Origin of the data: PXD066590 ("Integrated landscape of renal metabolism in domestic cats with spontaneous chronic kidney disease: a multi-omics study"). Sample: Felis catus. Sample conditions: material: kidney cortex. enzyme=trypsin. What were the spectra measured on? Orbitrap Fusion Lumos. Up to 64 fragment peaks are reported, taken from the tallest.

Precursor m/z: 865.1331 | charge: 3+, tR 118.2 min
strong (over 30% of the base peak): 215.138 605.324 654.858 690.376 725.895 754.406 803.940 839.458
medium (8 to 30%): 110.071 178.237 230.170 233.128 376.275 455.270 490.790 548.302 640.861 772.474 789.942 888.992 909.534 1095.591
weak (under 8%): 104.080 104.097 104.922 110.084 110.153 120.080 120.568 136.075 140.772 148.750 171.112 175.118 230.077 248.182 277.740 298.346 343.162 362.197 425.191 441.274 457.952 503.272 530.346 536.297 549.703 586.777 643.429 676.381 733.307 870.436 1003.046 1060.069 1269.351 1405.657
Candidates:
1. TK[TMT6plex]AIEHADGGVAAGVAVLDNPYPV, very high
Elemental formula: C113[13C]4H186N29[15N]O36 | Monoisotopic mass: 2592.3751 Da | Precursor error: +0.9 ppm | Share of listed intensity explained: 78% | Bond coverage: 17 of 23 | Protein: Glutathione synthetase (GSS, A0ABI8A7W8) | Protein's organism: Felis catus | Measured neutral mass: 2592.377 Da | Order taken from the database: T1-A3, L18-D19, P21-Y22, P23-V24
What each peak is:
y2: 215.14
b3: 530.35
b4: 643.43
b5: 772.47
b6: 909.53
b6++: 455.27
b7++: 490.79
b8: 1095.59
b8++: 548.30
b10++: 605.32
b11++: 654.86
b12++: 690.38
b13++: 725.90
b14++: 754.41
b15++: 803.94
b16++: 839.46
b17++: 888.99
b19++: 1003.05
b20++: 1060.07
int VA: 171.11
int DN: 230.08
int LDN: 343.16
imm. H: 110.07
imm. Y: 136.08
cleaved tag: 230.17